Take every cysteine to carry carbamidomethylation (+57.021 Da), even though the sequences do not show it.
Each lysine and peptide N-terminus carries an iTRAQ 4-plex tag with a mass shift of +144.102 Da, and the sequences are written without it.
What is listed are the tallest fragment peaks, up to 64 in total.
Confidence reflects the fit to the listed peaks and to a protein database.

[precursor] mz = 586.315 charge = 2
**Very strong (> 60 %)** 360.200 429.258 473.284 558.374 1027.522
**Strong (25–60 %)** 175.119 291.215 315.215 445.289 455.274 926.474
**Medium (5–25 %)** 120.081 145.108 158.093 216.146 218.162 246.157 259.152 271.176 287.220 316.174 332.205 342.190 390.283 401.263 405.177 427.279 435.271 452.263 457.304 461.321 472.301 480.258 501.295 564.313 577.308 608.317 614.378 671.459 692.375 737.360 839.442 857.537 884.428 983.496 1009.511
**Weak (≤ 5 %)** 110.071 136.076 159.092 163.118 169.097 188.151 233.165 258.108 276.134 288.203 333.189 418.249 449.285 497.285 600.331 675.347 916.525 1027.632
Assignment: TSFQEFLR
Estimated confidence: very strong, 99%
Modifications: only the fixed ones | Molecular formula: C51[13C]3H82N13[15N]O15 | Share of listed intensity explained: 26% | Bonds covered: 7 of 7 | Source protein: Sperm flagellar protein 2 (Spef2, Q8C9J3) | Taxon: Mus musculus
Assigned peaks:
ion	m/z
y1 +R	175.119
y2 +L	288.203
y3 +F	435.271
y4 +E	564.313
y5 +Q	692.375
y6 +F	839.442
y7 +S	926.474
b1 +T	246.157
b2 +S	333.189
b3 +F	480.258
b4 +Q	608.317
b5 +E	737.360
b6 +F	884.428
y1-17	158.093
y2-17	271.176
y3-17	418.249
y5-17	675.347
a1	218.162
a3	452.263
prec-18^2	577.308
internal-FQE	405.177
imm. F	120.081
intact tag	145.108

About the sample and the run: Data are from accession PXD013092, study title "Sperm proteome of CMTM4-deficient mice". Sample: Mus musculus. Conditions of this sample: material: sperm; itraq mix: Cmtm4 knockout and wild type. Proteins were proteolysed with trypsin. The data come from Q Exactive.